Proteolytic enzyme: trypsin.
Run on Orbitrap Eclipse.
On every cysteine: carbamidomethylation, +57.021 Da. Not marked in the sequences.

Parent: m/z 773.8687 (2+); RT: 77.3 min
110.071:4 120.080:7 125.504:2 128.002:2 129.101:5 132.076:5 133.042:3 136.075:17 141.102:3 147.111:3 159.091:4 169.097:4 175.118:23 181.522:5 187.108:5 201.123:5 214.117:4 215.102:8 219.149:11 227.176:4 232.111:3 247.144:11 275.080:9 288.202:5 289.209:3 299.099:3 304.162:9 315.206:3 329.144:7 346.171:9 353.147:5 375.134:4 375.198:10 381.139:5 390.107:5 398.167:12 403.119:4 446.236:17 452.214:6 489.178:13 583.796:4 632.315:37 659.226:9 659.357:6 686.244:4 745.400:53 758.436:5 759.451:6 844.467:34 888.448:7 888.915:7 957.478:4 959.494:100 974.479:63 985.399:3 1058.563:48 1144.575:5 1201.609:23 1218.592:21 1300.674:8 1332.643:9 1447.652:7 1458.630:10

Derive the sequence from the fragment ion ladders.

In neutral form, the 2+ precursor at m/z 773.8687 has a mass of 1545.723 Da.

Reading the y ions from the C-terminus, with water plus a proton (19.018) as the start:
y1 175.118: +156.100 = R
y2 304.162: +129.044 = E
y3 375.198: +71.036 = A
y4 446.236: +71.038 = A
y5 632.315: +186.079 = W
y6 745.400: +113.085 = L/I
y7 844.467: +99.067 = V
y8 959.494: +115.027 = D
y9 1058.563: +99.069 = V
y10 1218.592: +160.029 = C(+57.02)
y11 1332.643: +114.051 = N
y12 1447.652: +115.009 = D
Step from the last y ion to MH+: 99.08 = V

For the b series, read from the N-terminus and start from a proton (1.007):
b2 215.102: +214.095 = a mass that would fit D + V
b3 329.144: +114.042 = N
b4 489.178: +160.034 = C(+57.02)

With a calculated mass of 1545.725 Da, VDNCVDVLWAAER is the matched peptide. Caveat: nothing in these steps tells L from I.

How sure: confident, 99%
Annotated peaks:
* 133.042 = immonium C(cam)
* 159.091 = immonium W
* 175.118 = y1
* 187.108 = a2
* 215.102 = b2
* 275.080 = int(NC)
* 304.162 = y2
* 329.144 = b3
* 375.134 = int(CVD)
* 375.198 = y3
* 390.107 = int(DNC)
* 446.236 = y4
* 489.178 = b4
* 632.315 = y5
* 686.244 = b6-NH3
* 745.400 = y6
* 844.467 = y7
* 959.494 = y8
* 1058.563 = y9
* 1218.592 = y10
* 1332.643 = y11
* 1447.652 = y12